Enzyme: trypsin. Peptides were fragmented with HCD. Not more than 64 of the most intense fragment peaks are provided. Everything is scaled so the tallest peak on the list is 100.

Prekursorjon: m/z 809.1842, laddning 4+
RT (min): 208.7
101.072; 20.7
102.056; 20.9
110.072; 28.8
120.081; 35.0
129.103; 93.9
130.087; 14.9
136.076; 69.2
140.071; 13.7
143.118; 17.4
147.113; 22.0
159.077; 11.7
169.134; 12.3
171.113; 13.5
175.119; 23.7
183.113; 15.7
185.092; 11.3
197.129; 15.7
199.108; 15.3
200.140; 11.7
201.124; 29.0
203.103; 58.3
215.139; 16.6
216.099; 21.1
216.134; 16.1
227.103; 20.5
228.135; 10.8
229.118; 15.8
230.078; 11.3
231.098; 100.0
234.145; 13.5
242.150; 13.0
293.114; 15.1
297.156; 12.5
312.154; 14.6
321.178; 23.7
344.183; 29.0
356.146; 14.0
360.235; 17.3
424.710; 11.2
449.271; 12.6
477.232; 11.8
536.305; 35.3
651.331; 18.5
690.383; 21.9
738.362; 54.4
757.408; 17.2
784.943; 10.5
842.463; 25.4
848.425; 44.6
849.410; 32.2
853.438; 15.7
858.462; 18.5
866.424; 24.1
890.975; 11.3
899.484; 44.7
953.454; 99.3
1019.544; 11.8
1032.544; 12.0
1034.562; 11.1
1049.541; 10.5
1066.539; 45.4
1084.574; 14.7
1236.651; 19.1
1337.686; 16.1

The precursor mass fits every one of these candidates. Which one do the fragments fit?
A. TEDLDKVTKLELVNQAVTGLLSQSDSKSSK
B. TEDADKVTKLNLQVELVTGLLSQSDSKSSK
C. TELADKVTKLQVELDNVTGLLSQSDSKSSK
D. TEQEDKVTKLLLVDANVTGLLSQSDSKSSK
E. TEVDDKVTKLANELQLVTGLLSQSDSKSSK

C, namely TELADKVTKLQVELDNVTGLLSQSDSKSSK. Tally of matched b and y ions: 17 for A, 16 for B, 20 for C, 17 for D and 16 for E.

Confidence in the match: 99%
Annotation: y1 147.11; y2 234.15; y3 321.18; y4 449.27; y5 536.31; y6 651.33; y7 738.36; y8 866.42; y9 953.45; y9^2 477.23; y10 1066.54; y12 1236.65; y13 1337.69; b2 231.10; b3 344.18; b7 757.41; b8 858.46; b14^2 784.94; b15^2 842.46; b16^2 899.48; y1-18 129.10; y1-17 130.09; y2-18 216.13; y8-18^2 424.71; b16-17^2 890.98; b19-17^2 1019.54; a2 203.10; int GL-28 143.12; int TG 159.08; int GL 171.11; int VT-18 183.11; int QV-28 200.14; int VT 201.12; int SQ 216.10; int QV 228.14; int VE 229.12; int DN 230.08; int LQ 242.15; immonium Q 101.07; immonium E 102.06